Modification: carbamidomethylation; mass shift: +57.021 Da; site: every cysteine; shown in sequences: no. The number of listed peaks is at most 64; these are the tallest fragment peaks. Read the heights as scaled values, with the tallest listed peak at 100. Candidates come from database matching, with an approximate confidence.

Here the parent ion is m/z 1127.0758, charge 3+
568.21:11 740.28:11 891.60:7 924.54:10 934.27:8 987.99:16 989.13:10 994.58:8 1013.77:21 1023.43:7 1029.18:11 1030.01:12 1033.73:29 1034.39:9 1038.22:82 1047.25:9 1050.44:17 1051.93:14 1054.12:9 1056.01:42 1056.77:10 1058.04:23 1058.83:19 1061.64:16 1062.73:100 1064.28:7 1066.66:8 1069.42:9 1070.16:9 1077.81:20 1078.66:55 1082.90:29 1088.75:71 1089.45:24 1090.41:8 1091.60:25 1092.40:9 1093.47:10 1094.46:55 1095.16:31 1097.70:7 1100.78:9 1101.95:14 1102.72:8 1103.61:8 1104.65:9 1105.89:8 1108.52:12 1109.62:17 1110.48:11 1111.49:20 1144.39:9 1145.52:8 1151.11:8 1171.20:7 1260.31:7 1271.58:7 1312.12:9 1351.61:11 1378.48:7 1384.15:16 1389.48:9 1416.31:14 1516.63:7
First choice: QGVDDIEKFEDEGAGFEES(+79.97)S(+79.97)ET(+79.97)GDYEEK [unlikely, 30%]; else QGVDDIEKFEDEGAGFEES(+79.97)S(+79.97)ETGDY(+79.97)EEK [unlikely, 5%]
Peak labels (first sequence): y4 568.21 | y6 740.28 | y8 1050.44 | y16^2 987.99 | b17^2 934.27 | b14-NH3 1516.63 | b22-H3PO4^2 1271.58 | y23-H3PO4^2 or y10 1384.15 | precursor-H3PO4^3 1094.46

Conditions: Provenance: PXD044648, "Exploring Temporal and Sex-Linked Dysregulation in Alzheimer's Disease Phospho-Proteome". Sample from Mus musculus. Recorded for this sample: material: hippocampus; time: 9 months of age; extract: TiO2-enriched phosphopeptides. Proteolytic enzyme: trypsin. How were the spectra acquired? On LTQ Orbitrap Elite, using CID. Low-resolution MS/MS; allow 0.5 m/z on fragment masses.